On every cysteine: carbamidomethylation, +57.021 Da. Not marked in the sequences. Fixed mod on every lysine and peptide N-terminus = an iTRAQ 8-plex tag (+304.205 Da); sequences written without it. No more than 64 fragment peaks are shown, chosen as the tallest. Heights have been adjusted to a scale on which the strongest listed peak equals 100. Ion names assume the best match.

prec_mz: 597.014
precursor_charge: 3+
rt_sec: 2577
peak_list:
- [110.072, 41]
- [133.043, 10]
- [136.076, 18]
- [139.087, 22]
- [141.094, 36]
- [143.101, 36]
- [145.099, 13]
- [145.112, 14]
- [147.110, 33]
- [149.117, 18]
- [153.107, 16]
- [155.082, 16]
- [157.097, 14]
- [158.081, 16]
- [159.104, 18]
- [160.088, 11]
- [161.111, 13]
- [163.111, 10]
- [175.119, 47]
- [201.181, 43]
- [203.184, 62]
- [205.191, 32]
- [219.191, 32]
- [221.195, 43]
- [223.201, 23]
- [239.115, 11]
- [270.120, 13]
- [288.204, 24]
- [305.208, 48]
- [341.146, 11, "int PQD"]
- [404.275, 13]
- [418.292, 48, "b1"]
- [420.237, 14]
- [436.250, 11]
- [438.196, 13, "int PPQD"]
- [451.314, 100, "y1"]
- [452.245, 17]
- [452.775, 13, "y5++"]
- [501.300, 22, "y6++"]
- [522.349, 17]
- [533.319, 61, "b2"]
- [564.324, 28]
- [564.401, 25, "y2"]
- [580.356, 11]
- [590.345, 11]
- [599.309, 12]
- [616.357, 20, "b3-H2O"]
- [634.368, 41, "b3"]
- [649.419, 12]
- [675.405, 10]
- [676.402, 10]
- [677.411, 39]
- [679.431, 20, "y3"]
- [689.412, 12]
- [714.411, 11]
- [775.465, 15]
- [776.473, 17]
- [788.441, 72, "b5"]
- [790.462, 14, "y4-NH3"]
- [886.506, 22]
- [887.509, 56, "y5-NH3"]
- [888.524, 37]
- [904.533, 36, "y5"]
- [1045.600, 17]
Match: LDTPGPPQDLK (99%)
Chemical formula: C66[13C]14H133N19[15N]2O24
Monoisotopic mass: 1788.0243 Da
Bonds covered: 8 of 10
Neutral mass: 1788.020 Da
Termini: one end was not made by the enzyme
Stretches of unproven order: P4-G5, P7-Q8

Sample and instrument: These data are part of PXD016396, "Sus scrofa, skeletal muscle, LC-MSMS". Sample from Sus scrofa domesticus. Protease for the digest: trypsin. Instrument: Orbitrap Fusion; fragmentation: HCD.